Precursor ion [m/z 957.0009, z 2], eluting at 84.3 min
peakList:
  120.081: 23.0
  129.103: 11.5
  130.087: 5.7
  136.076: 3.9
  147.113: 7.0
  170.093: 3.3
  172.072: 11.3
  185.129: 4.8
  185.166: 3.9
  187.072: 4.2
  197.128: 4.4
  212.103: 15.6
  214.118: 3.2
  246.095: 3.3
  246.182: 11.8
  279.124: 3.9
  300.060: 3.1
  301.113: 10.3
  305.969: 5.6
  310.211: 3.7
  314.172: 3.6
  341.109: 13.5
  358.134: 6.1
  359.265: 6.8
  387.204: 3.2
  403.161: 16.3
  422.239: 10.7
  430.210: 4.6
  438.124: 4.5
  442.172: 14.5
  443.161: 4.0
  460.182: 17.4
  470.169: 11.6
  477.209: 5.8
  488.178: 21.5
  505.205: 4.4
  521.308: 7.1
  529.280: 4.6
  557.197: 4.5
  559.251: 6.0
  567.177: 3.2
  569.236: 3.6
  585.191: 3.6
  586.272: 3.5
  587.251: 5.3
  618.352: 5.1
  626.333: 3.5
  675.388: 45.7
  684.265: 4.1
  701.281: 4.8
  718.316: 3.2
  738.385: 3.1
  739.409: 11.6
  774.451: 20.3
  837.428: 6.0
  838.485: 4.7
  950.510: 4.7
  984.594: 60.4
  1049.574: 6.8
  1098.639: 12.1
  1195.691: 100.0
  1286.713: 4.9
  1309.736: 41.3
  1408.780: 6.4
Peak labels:
mz,ion
147.113,y1 +K
246.182,y2 +V
359.265,y3 +I
675.388,y6 +GC(cam)V
774.451,y7 +V
984.594,y9 +PL
1098.639,y10 +N
1195.691,y11 +P
1309.736,y12 +N
172.072,b2 +NG
301.113,b3 +E
358.134,b4 +G
505.205,b5 +F
718.316,b7 +VN
129.103,y1-H2O
130.087,y1-NH3
341.109,b4-NH3
488.178,b5-NH3
587.251,b6-NH3
701.281,b7-NH3
477.209,a5
187.072,internal-GE
212.103,internal-NP
214.118,internal-VN
310.211,internal-PLV
422.239,internal-PNPL
430.210,internal-LVGC(cam)
521.308,internal-PNPLV
626.333,internal-PLVGC(cam)V
120.081,imm(F)
Rank 1: NGEGFVNPNPLVGC(cam)VIVK
Certainty: 0.99
Competing matches: -
Elemental formula: C85H137N23O25S | Precursor mass error: -0.2 ppm | Share of listed intensity explained: 71% | Bonds covered: 13 of 17 | Species: Clostridioides difficile | Residues whose order the peaks leave open: N1-G2, P10-L11, G13-V15

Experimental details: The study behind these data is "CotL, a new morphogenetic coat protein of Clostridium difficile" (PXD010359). The sample under study is from Clostridioides difficile 630. The sample: strain: 630; material: spores; extract: total spore proteins, urea 8 M. Protease for the digest: trypsin. MS/MS on Q Exactive HF, fragmentation by HCD.